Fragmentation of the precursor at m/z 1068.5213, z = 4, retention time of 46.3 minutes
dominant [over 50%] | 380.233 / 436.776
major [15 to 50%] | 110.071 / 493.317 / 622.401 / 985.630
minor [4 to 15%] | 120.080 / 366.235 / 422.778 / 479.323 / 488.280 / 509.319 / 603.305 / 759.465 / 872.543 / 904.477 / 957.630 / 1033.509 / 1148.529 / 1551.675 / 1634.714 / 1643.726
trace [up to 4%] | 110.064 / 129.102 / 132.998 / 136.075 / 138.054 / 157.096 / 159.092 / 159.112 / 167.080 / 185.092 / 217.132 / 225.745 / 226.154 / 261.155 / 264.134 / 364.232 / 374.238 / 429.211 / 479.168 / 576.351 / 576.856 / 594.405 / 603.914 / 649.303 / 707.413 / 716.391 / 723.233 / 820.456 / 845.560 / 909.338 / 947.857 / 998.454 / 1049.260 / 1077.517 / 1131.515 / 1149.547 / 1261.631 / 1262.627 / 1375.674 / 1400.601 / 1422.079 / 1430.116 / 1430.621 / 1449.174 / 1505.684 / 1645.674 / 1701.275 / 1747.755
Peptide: RGVPVLHLIPSPFPEVWHTMDDNEENLDESTIDNLNK [firm, 99%]
Mods: none | Calculated monoisotopic mass: 4270.0641 Da | Precursor error: -1.9 ppm | Backbone bonds with an ion: 19 of 36 | Source protein: Glutaminyl-peptide cyclotransferase (QPCT, Q16769) | Protein's organism: Homo sapiens | Observed mass: 4270.056 Da
Labelled peaks: 110.071 (imm H), 120.080 (imm F), 129.102 (y1-H2O+), 157.096 (internal-GV), 159.092 (imm W), 167.080 (internal-PS-H2O), 185.092 (internal-PS), 261.155 (y2+), 364.232 (internal-LHL), 374.238 (y3+), 380.233 (b7++), 429.211 (internal-PSPF), 436.776 (b8++), 488.280 (y4+), 493.317 (b9++), 509.319 (b5+), 576.351 (b11-H2O++), 576.856 (b11-NH3++), 594.405 (a6+), 603.305 (y5+), 622.401 (b6+), 649.303 (internal-PEVWH), 707.413 (b13++), 716.391 (y6+), 759.465 (b7+), 820.456 (b15++), 872.543 (b8+), 904.477 (y8+), 957.630 (a9+), 985.630 (b9+), 1033.509 (y9+), 1131.515 (y10-NH3+), 1148.529 (y10+), 1261.631 (y11+), 1262.627 (b22++), 1375.674 (y12+), 1551.675 (y26++), 1634.714 (y28-H2O++), 1643.726 (y28++)

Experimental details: This sample is of Homo sapiens origin. Sample conditions: material: urine; clinical group: healthy; extract: protein fraction (ultrafiltration retentate, digested); fraction: fraction 7-9; method: LC-MS/MS, Q Exactive. Ion dissociation was performed by HCD.